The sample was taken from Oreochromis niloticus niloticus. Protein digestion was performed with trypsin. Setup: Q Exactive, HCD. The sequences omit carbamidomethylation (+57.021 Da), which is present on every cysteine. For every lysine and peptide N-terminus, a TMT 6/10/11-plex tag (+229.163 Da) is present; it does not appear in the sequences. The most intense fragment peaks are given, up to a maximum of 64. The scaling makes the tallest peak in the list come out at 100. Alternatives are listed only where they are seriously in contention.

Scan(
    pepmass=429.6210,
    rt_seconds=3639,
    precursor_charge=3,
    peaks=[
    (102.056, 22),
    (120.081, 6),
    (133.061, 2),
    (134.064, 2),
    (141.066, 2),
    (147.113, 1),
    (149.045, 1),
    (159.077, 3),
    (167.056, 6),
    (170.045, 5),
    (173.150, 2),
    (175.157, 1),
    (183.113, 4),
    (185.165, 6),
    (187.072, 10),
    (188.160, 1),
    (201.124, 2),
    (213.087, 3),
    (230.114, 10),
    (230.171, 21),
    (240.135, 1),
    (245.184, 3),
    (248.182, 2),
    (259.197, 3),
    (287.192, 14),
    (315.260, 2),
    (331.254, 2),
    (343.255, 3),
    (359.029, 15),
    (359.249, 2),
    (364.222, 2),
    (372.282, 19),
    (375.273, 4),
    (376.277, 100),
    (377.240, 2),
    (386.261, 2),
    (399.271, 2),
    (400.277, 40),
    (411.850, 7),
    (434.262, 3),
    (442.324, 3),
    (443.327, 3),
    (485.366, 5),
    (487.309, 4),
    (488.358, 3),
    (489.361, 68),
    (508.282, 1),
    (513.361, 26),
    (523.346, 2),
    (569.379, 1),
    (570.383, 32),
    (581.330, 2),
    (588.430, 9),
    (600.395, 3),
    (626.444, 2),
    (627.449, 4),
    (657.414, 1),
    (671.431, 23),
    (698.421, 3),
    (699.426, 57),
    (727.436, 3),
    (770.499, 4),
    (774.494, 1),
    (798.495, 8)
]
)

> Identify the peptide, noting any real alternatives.
* GIIGEVIK	99%

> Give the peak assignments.
imm. E at 102.056; int. GE-CO at 159.077; int. GE at 187.072; cleaved tag at 230.171; y2++ at 245.184; a1 at 259.197; b1 at 287.192; y1-NH3 at 359.249; a2 at 372.282; y1 at 376.277; b2 at 400.277; a3 at 485.366; y2 at 489.361; b3 at 513.361; b4 at 570.383; y3 at 588.430; a5 at 671.431; b5 at 699.426; a6 at 770.499; y5 at 774.494; b6 at 798.495

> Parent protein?
Nucleoside diphosphate kinase (LOC100696772, A0A669C4A3), residues 20 to 27.

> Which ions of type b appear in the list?
b1, b2, b3, b4, b5 and b6.